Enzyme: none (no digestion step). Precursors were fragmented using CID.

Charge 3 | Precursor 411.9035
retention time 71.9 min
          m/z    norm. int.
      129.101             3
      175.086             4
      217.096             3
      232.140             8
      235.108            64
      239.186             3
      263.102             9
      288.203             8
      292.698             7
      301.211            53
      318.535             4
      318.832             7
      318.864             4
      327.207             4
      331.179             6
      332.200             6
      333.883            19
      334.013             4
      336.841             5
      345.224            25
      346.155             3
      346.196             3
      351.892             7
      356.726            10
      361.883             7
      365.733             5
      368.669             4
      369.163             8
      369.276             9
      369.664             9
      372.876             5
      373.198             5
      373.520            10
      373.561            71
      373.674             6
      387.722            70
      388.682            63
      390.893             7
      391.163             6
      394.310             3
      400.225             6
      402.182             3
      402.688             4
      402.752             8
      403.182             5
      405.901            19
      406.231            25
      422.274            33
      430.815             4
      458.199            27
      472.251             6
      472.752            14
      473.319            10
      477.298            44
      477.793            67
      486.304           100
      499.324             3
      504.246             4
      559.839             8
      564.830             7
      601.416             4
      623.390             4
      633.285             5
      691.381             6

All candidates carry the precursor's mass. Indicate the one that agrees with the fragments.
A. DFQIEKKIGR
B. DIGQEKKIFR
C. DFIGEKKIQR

Choice A, DFQIEKKIGR. Match counts for b and y ions: 13 for A, 2 for B and 3 for C.

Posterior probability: 99%
Assigned peaks:
y2	232.140
y3	345.224
y4	473.319
y5	601.416
y5^2	301.211
y6^2	365.733
y7^2	422.274
y8^2	486.304
y9^2	559.839
y9^3	373.561
b2	263.102
b3	391.163
b4	504.246
b5	633.285
y5-NH3^2	292.698
y6-H2O^2	356.726
y8-H2O^2	477.298
y8-NH3^2	477.793
a2	235.108
parent-H2O^3	405.901
parent-NH3^3	406.231
internal IEKK	499.324